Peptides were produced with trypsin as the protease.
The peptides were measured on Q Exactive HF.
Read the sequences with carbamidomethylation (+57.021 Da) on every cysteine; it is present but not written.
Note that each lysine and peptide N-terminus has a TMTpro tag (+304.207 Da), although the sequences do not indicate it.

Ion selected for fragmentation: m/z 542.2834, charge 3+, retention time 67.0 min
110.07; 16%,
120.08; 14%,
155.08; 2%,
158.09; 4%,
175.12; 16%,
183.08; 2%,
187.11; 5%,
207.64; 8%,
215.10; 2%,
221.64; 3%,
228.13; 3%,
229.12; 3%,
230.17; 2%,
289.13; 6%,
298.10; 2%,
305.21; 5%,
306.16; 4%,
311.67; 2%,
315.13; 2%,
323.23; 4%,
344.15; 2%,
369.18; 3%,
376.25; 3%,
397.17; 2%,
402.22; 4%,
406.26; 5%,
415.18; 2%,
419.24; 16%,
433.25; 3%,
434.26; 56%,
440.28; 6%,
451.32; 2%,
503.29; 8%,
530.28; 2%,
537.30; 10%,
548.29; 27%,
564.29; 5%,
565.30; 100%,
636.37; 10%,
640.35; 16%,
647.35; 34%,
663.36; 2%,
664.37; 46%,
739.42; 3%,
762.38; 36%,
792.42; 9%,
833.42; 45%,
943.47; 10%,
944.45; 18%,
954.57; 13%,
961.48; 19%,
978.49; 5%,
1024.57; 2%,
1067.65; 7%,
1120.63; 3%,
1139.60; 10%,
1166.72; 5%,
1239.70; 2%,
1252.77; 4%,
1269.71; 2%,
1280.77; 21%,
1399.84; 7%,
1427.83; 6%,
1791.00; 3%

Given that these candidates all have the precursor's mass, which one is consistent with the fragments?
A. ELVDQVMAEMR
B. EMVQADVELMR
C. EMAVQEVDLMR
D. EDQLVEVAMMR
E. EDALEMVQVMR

Answer: B (EMVQADVELMR).

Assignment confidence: 99%
Fragment matches: b2 565.30, b1 434.26, b3 664.37, y7 833.42, y6 762.38, y5 647.35, y4 548.29, y8 961.48, y8-17 944.45, y3 419.24, y1 175.12, a2 537.30, a3 636.37, y8-18 943.47, b4 792.42, y2-17 289.13, b6 978.49, cleaved tag 305.21, internal DV-28 187.11, a1 406.26, y2 306.16, y3-17 402.22, y1-17 158.09, internal VE 229.12, internal VQ 228.13, internal DVE 344.15, y4-18 530.28, internal QAD 315.13, internal DV 215.10, internal ADVE 415.18
Probably co-isolated: APIRPDIVNFVHTNLR [z=4] - y4 503.29, y5 640.35, y6 739.42, b6 954.57, b7 1067.65, b8 1166.72, b9 1280.77, b10 1427.83, y15 1791.00